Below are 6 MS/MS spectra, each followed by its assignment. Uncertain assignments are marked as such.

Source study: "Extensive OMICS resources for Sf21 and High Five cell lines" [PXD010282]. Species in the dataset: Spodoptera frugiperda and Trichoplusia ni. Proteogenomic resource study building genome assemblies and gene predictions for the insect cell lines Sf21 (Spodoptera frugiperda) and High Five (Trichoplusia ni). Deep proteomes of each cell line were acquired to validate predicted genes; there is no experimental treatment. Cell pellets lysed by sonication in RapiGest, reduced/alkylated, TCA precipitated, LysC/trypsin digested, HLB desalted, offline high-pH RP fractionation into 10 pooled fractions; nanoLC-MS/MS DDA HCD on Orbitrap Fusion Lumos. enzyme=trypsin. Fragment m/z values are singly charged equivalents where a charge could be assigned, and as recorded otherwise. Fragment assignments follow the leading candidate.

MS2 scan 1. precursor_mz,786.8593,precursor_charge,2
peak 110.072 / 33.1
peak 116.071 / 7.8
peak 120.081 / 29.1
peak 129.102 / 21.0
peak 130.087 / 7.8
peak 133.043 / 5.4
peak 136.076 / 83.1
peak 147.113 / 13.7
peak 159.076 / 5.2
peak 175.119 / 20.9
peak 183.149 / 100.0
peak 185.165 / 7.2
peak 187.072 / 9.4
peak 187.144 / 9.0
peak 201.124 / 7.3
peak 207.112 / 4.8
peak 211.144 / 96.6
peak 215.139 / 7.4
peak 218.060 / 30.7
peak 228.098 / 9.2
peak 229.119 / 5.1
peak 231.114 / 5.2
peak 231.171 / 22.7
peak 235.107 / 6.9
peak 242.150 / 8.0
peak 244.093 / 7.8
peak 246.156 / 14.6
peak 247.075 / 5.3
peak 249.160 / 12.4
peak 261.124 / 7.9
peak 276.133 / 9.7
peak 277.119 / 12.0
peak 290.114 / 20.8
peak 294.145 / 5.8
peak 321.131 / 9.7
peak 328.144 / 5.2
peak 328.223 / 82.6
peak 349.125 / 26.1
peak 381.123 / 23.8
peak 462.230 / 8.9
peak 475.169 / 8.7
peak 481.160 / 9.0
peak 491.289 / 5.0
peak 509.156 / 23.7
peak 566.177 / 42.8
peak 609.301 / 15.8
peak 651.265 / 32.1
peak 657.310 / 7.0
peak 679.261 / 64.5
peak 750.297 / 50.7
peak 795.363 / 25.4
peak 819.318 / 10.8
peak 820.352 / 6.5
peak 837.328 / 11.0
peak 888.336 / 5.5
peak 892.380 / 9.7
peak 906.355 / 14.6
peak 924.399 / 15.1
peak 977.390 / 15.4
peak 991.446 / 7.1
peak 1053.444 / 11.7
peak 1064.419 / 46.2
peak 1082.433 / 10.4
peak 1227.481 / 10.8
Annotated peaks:
y(2): 231.17
y(3): 328.22
y(4): 491.29
b(3): 349.13
b(4): 509.16
b(5): 566.18
b(6): 679.26
b(7): 750.30
b(8): 837.33
b(11): 1082.43
b(8)-H2O: 819.32
b(9)-H2O: 906.36
b(10)-H2O: 977.39
b(11)-H2O: 1064.42
b(12)-H2O: 1227.48
a(3): 321.13
a(4): 481.16
a(6): 651.27
internal-AS: 159.08
internal-PL-CO: 183.15
internal-PL: 211.14
internal-C[+57.0215]G: 218.06
internal-GIA: 242.15
internal-YP: 261.12
immonium H: 110.07
immonium C(cam): 133.04
immonium Y: 136.08
Top hit: N[-17.0265]NHC[+57.0215]GIASSASYPLV
Conf.: 35%
Runners-up: NN[-17.0265]HC[+57.0215]GIASSASYPLV (confidence 35%)

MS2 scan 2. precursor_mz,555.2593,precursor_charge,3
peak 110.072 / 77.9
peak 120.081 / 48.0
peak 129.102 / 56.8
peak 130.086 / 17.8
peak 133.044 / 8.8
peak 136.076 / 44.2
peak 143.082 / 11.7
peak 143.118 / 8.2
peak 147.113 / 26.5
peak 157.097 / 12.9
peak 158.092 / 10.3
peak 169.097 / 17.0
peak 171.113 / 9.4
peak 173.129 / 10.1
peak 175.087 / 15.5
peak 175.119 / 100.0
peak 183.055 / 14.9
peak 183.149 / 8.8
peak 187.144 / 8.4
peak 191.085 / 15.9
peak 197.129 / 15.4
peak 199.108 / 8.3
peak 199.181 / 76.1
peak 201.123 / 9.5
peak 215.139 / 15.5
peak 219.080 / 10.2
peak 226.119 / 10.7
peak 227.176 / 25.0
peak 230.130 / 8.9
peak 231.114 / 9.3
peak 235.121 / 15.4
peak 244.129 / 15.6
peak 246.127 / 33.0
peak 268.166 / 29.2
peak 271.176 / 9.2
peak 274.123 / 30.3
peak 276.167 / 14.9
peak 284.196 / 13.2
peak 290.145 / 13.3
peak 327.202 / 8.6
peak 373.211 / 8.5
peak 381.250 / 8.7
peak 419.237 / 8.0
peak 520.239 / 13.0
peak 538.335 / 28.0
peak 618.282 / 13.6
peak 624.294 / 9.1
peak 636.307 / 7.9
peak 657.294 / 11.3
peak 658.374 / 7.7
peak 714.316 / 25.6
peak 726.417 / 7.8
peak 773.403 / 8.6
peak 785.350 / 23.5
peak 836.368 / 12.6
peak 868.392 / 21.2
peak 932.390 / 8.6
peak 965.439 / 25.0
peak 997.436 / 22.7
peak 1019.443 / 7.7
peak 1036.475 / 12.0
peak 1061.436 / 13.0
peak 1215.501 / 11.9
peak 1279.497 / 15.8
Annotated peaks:
y(1): 175.12
y(2): 290.15
y(4): 520.24
y(5): 657.29
y(6): 714.32
y(7): 785.35
y(8): 932.39
y(9): 1061.44
y(11): 1279.50
b(2): 227.18
b(3): 284.20
y(1)-NH3: 158.09
y(8)-CH4SO: 868.39
y(9)-CH4SO: 997.44
y(11)-CH4SO: 1215.50
a(2): 199.18
internal-GVS-H2O: 226.12
internal-GVS: 244.13
immonium H: 110.07
Top hit: LLGVSMEM[+15.9949]AGHTEDR via the M+2 peak
Conf.: 99%
Runners-up: -

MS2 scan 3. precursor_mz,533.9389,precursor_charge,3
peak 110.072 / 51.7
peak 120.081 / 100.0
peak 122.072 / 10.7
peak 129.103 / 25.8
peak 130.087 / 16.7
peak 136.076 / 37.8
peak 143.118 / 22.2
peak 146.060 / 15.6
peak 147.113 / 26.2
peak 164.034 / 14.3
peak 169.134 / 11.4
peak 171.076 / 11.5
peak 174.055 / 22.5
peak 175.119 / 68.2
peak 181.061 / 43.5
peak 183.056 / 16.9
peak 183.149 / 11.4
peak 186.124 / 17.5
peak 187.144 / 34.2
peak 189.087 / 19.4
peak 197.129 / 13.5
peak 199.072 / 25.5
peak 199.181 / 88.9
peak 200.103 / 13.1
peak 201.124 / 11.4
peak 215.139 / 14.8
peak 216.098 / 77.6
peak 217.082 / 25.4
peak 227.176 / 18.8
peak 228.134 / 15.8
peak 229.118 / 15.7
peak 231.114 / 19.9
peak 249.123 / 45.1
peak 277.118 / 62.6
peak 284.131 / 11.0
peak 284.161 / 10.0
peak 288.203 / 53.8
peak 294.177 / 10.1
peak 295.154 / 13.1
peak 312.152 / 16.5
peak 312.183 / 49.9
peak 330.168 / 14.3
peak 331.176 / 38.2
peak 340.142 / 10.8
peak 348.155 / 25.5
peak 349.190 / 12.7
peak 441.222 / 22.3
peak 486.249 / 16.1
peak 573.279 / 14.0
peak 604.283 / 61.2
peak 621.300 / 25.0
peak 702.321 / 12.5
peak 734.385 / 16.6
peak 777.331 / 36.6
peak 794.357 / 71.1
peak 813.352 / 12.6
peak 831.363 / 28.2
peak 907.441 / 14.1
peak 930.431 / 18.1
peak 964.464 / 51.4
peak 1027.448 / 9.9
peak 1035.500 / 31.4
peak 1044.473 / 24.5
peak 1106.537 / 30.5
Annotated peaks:
y(1): 147.11
y(2): 349.19
y(3): 486.25
y(4): 573.28
y(5): 702.32
y(6): 831.36
y(7): 930.43
y(8): 1044.47
b(2): 227.18
y(1)-H2O: 129.10
y(1)-NH3: 130.09
y(2)-H2O: 331.18
y(6)-H2O: 813.35
y(8)-NH3: 1027.45
a(2): 199.18
internal-LDT: 330.17
immonium H: 110.07
Top hit: LLDTINVEESHW[+15.9949]K
Conf.: 75%
Runners-up: -

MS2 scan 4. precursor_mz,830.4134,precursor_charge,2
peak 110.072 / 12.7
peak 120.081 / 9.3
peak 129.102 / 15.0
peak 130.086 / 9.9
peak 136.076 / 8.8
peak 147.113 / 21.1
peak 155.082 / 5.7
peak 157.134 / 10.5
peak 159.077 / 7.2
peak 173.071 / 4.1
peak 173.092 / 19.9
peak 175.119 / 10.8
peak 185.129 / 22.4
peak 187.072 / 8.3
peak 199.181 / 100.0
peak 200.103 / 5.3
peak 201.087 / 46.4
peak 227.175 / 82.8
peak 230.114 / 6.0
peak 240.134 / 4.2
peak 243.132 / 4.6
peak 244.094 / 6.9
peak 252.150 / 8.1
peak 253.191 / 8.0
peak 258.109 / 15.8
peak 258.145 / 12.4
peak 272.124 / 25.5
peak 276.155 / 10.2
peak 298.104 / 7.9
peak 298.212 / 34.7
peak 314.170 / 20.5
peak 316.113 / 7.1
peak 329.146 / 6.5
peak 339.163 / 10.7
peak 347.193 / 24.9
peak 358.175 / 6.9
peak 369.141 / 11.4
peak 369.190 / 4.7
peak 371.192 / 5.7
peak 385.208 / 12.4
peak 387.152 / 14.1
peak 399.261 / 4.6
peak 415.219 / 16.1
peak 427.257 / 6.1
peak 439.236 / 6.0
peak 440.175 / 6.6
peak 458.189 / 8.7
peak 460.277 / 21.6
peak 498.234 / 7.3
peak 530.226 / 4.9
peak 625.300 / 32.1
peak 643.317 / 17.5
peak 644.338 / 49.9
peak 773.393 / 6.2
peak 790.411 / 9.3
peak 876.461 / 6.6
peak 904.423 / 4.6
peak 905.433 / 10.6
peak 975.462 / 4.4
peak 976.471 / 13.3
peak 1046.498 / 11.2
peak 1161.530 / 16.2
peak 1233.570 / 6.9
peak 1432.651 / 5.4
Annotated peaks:
y(1): 147.11
y(2): 276.16
y(3): 347.19
y(4): 460.28
y(6): 790.41
y(7): 905.43
y(8): 976.47
y(11): 1233.57
b(2): 227.18
b(3): 298.21
b(4): 427.26
y(1)-H2O: 129.10
y(1)-NH3: 130.09
y(2)-H2O: 258.15
y(5)-H2O: 644.34
a(2): 199.18
a(4): 399.26
internal-LA-CO: 157.13
internal-AD-CO: 159.08
internal-AE-CO: 173.09
internal-LA: 185.13
internal-AD: 187.07
internal-AE: 201.09
internal-DQ: 244.09
internal-ADA: 258.11
internal-AEA: 272.12
internal-EAD-H2O: 298.10
internal-LAE: 314.17
internal-EAD: 316.11
internal-ADAA: 329.15
internal-LAEA: 385.21
internal-AEAD: 387.15
Top hit: LLAEADAADQW[+15.9949]IAEK
Conf.: 75%
Runners-up: -

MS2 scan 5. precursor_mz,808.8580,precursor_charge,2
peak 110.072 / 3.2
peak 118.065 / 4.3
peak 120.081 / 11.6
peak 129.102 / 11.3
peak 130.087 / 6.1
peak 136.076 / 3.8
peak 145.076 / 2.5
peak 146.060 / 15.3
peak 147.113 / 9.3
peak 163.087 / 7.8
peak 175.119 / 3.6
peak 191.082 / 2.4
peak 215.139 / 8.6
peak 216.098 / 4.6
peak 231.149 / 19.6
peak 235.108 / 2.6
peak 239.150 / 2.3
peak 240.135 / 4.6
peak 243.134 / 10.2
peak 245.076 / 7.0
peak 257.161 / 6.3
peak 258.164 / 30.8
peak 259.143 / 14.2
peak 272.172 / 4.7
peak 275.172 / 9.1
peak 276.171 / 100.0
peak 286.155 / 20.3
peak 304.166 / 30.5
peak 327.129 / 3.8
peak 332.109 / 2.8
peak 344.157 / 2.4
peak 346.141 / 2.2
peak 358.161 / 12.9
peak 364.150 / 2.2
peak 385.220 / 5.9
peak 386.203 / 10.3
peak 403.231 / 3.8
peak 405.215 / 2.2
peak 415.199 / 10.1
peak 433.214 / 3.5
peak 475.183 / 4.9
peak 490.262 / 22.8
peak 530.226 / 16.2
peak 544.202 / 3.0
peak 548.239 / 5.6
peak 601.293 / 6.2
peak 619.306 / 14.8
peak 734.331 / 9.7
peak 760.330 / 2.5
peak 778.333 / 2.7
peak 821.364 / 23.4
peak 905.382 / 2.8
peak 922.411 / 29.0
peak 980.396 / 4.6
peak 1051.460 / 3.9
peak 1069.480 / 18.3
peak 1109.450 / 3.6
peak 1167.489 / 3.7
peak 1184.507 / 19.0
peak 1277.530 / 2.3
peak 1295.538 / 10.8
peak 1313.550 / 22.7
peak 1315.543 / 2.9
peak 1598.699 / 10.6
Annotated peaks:
y(1): 147.11
y(2): 275.17
y(3): 403.23
y(4): 490.26
y(5): 619.31
y(6): 734.33
y(7): 821.36
y(8): 922.41
y(9): 1069.48
y(10): 1184.51
y(11): 1313.55
b(2): 304.17
b(4): 548.24
y(1)-H2O: 129.10
y(1)-NH3: 130.09
y(2)-H2O: 257.16
y(3)-H2O: 385.22
y(3)-NH3: 386.20
y(5)-H2O: 601.29
y(8)-NH3: 905.38
y(10)-NH3: 1167.49
y(11)-H2O: 1295.54
b(2)-H2O: 286.16
b(3)-H2O: 415.20
b(4)-H2O: 530.23
b(8)-H2O: 980.40
b(9)-H2O: 1109.45
a(1): 163.09
a(2): 276.17
a(3): 405.22
internal-IE-CO: 215.14
internal-SQ: 216.10
internal-IE: 243.13
internal-ED: 245.08
internal-SDE: 332.11
internal-SQQ: 344.16
internal-DFT-H2O: 346.14
internal-IED: 358.16
internal-DFT: 364.15
immonium F: 120.08
Top hit: W[+3.9949]IEDFTSDESQQK
Conf.: 90%
Runners-up: -

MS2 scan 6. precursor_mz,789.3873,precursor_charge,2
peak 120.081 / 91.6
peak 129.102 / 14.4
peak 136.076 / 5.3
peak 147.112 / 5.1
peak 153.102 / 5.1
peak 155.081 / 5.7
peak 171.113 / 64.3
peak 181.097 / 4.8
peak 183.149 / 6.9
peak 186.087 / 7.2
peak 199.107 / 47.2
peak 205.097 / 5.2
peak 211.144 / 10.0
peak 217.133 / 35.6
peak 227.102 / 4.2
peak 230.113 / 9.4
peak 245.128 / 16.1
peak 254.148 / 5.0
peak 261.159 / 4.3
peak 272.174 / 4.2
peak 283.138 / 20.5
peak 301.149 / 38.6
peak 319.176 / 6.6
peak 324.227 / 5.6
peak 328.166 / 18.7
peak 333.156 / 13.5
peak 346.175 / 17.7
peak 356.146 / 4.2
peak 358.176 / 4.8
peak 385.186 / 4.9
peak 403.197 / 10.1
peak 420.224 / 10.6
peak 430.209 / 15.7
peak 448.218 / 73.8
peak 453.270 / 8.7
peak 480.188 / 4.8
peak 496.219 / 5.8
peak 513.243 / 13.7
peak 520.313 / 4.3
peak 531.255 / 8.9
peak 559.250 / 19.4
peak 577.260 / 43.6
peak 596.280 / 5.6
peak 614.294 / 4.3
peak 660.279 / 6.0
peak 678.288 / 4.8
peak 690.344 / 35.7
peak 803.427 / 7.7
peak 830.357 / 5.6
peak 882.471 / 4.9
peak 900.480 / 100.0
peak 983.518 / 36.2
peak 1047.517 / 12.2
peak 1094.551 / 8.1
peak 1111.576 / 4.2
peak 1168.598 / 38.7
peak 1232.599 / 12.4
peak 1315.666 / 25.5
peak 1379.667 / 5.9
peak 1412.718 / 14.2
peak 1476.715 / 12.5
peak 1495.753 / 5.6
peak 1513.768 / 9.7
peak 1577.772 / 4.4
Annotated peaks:
y(1): 147.11
y(3): 301.15
y(4): 448.22
y(5): 577.26
y(6): 690.34
y(7): 803.43
y(8): 900.48
y(9): 1047.52
y(11): 1232.60
y(12): 1379.67
y(13): 1476.72
b(2): 199.11
b(3): 346.18
b(4): 403.20
b(5): 531.26
b(6): 678.29
y(1)-H2O: 129.10
y(3)-H2O: 283.14
y(4)-H2O: 430.21
y(5)-H2O: 559.25
y(8)-H2O: 882.47
y(9)-CH4SO: 983.52
y(10)-CH4SO: 1111.58
y(11)-CH4SO: 1168.60
y(12)-CH4SO: 1315.67
y(13)-CH4SO: 1412.72
b(2)-H2O: 181.10
b(3)-H2O: 328.17
b(4)-H2O: 385.19
b(5)-H2O: 513.24
b(6)-CH4SO: 614.29
b(6)-H2O: 660.28
a(2): 171.11
p: 1577.77
internal-PL-CO: 183.15
internal-GQ: 186.09
internal-FG: 205.10
internal-PL: 211.14
internal-PF-CO: 217.13
internal-PF: 245.13
internal-PLL: 324.23
internal-FGQ: 333.16
internal-M[+15.9949]PL: 358.18
internal-PLLE: 453.27
internal-FGQM[+15.9949]: 480.19
immonium F: 120.08
Top hit: TPFGQM[+15.9949]PLLEFD[-18.0106]GK
Conf.: 85%
Runners-up: -